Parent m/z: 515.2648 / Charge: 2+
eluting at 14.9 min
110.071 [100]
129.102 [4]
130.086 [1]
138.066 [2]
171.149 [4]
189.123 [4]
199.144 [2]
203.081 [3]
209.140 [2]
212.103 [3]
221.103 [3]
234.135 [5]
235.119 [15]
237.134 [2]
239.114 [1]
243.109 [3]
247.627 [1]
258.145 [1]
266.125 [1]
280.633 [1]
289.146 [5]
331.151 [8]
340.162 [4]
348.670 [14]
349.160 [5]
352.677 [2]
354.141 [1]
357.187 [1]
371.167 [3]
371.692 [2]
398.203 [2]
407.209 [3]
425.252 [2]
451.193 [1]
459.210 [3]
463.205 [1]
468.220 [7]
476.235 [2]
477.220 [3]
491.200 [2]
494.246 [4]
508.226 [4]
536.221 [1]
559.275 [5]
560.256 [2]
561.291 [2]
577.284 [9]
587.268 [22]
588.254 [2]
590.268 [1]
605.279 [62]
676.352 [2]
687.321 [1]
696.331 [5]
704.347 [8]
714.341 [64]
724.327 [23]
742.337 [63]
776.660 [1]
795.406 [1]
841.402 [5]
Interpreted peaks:
y2 189.123
y4 425.252
y7 795.406
y7++ 398.203
b2 235.119
b3 349.160
b4 477.220
b4++ 239.114
b5 605.279
b6 742.337
b7 841.402
b3-H2O 331.151
b4-H2O 459.210
b5-H2O 587.268
b5-NH3 588.254
b6-H2O 724.327
a5 577.284
a6 714.341
internal VV-CO 171.149
internal VV 199.144
internal HV-CO 209.140
internal PN 212.103
internal HV 237.134
internal NQ 243.109
internal QH 266.125
internal PNQ 340.162
internal NQQ 371.167
internal PNQQ 468.220
internal NQQH 508.226
internal PNQQHV 704.347
imm H 110.071
Likeliest peptide: HPNQQHVVA
ID confidence: 0.99
Modified residues: none
Share of listed intensity explained: 85%
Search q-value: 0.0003
Source protein: Nucleoporin Nup43 (NUP43, Q8NFH3)
Residues: 226-234
Neutral mass: 1028.515 Da
Residues whose order the peaks leave open: H1-P2, V8-A9

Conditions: The biological source of the sample is Homo sapiens. Recorded for this sample: material: lung tumor tissue; clinical group: non-small cell lung carcinoma; extract: MHC class I immunoprecipitation (W6/32), eluted peptides. Keep in mind that nobody digested this sample with a protease before measuring it. The measurements were made on orbitrap.